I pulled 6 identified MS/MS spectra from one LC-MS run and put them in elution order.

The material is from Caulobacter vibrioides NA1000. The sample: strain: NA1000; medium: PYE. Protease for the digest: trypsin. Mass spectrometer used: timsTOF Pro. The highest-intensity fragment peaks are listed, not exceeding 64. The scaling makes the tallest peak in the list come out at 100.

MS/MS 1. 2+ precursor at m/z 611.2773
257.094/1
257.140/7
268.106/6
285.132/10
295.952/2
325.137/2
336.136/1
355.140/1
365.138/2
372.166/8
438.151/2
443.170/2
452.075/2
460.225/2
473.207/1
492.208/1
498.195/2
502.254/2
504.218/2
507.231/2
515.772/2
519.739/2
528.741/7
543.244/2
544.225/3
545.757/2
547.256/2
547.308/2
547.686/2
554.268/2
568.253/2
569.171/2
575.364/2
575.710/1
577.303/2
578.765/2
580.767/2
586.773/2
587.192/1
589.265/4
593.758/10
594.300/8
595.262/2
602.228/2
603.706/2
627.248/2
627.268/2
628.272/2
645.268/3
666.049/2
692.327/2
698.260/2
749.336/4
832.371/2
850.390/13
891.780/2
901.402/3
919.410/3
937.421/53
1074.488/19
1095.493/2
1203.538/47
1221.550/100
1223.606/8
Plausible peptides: {"FHSTGDTETAR": "very strong"}
Modifications: none
Mass error: -1.7 ppm
Protein: Glycosyltransferase (CCNA_00466, A0A0H3C5G9)
Organism: Caulobacter vibrioides
Order not shown by the fragments: T7-R11
Peak assignments:
mz,ion
257.140,a(2)
285.132,b(2)
372.166,b(3)
473.207,b(4)
528.741,y(10)-H2O 2+
577.303,y(5)
627.248,b(6)-H2O
645.268,b(6)
692.327,y(6)
749.336,y(7)
832.371,y(8)-H2O
850.390,y(8)
919.410,y(9)-H2O
937.421,y(9)
1074.488,y(10)
1221.550,p

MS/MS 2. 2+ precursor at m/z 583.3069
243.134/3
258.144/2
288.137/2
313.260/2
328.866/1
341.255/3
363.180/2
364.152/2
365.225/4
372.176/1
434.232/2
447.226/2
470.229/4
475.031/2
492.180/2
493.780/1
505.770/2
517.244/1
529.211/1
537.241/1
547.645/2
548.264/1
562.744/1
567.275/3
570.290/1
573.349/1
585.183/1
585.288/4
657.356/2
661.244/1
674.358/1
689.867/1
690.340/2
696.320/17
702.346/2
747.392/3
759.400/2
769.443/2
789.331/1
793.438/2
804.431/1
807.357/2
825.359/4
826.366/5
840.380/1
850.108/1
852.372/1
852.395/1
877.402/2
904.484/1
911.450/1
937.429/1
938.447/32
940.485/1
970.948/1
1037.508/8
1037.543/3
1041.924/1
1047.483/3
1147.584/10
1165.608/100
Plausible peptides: {"KVIEEGFTDK": "very strong"}
Modifications: none
Mass error: -2.9 ppm
Protein: K(+)-insensitive pyrophosphate-energized proton pump (hppA, Q9A8J0)
Organism: Caulobacter vibrioides
Order not shown by the fragments: G6-T8, D9-K10
Peak assignments:
mz,ion
313.260,a(3)
341.255,b(3)
364.152,int(FTD)
372.176,int(IEE)
567.275,y(5)
696.320,y(6)
807.357,y(7)-H2O
825.359,y(7)
904.484,b(8)
938.447,y(8)
1037.508,y(9)
1165.608,p

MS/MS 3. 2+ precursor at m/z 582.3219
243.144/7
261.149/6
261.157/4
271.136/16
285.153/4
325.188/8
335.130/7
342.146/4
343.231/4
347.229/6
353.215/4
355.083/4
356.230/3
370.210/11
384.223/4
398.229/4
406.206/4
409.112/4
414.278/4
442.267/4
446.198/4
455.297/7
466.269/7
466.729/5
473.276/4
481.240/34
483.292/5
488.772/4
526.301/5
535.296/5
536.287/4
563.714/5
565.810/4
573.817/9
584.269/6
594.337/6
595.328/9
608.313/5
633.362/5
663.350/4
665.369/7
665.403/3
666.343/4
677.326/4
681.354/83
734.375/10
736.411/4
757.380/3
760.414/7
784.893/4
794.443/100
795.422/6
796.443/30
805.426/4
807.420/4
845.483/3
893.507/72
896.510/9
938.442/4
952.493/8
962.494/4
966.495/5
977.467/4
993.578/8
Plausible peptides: {"GNVVLSLGYNK": "very strong"}
Modifications: none
Mass error: -4.6 ppm
Protein: TonB-dependent receptor (CCNA_02910, A0A0H3CBS1)
Organism: Caulobacter vibrioides
Order not shown by the fragments: G1-V3, S6-L7, G8-Y9, N10-K11
Peak assignments:
mz,ion
243.144,a(3)
261.157,y(2)
271.136,b(3)
370.210,b(4)
406.206,y(3)-H2O
455.297,a(5)
466.269,b(5)-NH3
481.240,y(4)
483.292,b(5)
573.817,p-NH3 2+
663.350,y(6)-H2O
665.403,b(7)-H2O
681.354,y(6)
794.443,y(7)
893.507,y(8)

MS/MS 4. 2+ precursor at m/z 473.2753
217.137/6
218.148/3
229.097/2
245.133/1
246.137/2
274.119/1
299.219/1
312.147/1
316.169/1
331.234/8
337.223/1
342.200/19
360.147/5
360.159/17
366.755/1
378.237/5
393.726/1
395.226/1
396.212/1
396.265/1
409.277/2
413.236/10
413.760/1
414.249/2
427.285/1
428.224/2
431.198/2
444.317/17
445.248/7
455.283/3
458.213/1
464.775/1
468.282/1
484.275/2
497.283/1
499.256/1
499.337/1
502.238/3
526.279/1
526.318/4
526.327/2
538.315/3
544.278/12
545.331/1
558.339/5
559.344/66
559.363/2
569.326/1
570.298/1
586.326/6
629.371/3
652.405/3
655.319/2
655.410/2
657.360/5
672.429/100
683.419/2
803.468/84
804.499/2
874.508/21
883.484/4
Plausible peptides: {"AAMLDLLAK": "very strong"}
Modifications: none
Mass error: -0.5 ppm
Protein: Lysine--tRNA ligase (lysS, B8GXH3)
Organism: Caulobacter vibrioides
Order not shown by the fragments: A8-K9
Peak assignments:
mz,ion
217.137,int(ML-CO)
218.148,y(2)
245.133,int(ML)
274.119,b(3)
316.169,int(AML)
331.234,y(3)
342.200,int(LDL)
360.159,int(MLD)
393.726,y(7)-NH3 2+
413.236,int(DLLA)
431.198,int(AMLD)
444.317,y(4)
455.283,int(LDLL)
502.238,b(5)
559.344,y(5)
672.429,y(6)
803.468,y(7)
874.508,y(8)

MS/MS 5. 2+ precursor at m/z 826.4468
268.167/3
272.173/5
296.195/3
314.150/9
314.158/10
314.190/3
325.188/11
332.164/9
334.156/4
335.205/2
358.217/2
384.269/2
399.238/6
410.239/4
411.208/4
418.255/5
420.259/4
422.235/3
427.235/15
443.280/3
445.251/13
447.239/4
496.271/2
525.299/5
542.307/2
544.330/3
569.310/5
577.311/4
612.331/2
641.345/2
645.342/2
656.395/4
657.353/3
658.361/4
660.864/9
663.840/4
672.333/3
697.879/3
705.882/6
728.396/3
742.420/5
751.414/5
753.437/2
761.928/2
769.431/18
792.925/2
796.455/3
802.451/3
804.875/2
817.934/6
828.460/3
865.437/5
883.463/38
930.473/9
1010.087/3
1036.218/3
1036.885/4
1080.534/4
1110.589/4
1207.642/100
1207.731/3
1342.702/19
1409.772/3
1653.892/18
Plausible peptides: {"MLSLPLNPENTGLPR": "strong"}
Modifications: none
Mass error: +1.6 ppm
Protein: Octanoyltransferase (lipB, A0A0H3C8M0)
Organism: Caulobacter vibrioides
Order not shown by the fragments: M1-S3, L6-N7, P8-L13, P14-R15
Peak assignments:
mz,ion
268.167,int(GLP)
272.173,y(2)
314.150,b(3)-H2O
325.188,int(PLN)
332.164,b(3)
427.235,b(4)-H2O
445.251,b(4)
542.307,b(5)
660.864,y(12) 2+
751.414,b(7)-H2O
769.431,b(7)
817.934,p-NH3 2+
865.437,y(8)-H2O
883.463,y(8)
1110.589,y(10)
1207.642,y(11)

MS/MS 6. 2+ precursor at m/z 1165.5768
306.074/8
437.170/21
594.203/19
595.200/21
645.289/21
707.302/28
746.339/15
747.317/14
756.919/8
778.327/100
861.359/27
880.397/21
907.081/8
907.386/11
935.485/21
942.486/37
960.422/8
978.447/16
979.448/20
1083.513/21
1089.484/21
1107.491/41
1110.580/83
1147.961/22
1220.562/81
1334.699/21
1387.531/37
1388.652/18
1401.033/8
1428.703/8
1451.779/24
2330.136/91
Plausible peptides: {"DSDFELATVELPAPGDGEIQVK": "strong"}
Modifications: none
Mass error: +2.8 ppm
Protein: NAD/NADH-dependent eicosanoid dehydrogenase (CCNA_02095, A0A0H3C864)
Organism: Caulobacter vibrioides
Order not shown by the fragments: D1-E5, P12-A13, P14-K22
Peak assignments:
mz,ion
594.203,b(5)
707.302,b(6)
778.327,b(7)
861.359,b(8)-H2O
942.486,y(9)
960.422,b(9)-H2O
978.447,b(9)
979.448,b(9) 13C
1089.484,b(10)-H2O
1107.491,b(10)
1110.580,y(11)
1220.562,b(11)
1334.699,y(13)-H2O
1388.652,b(13)
1451.779,y(14)
2330.136,p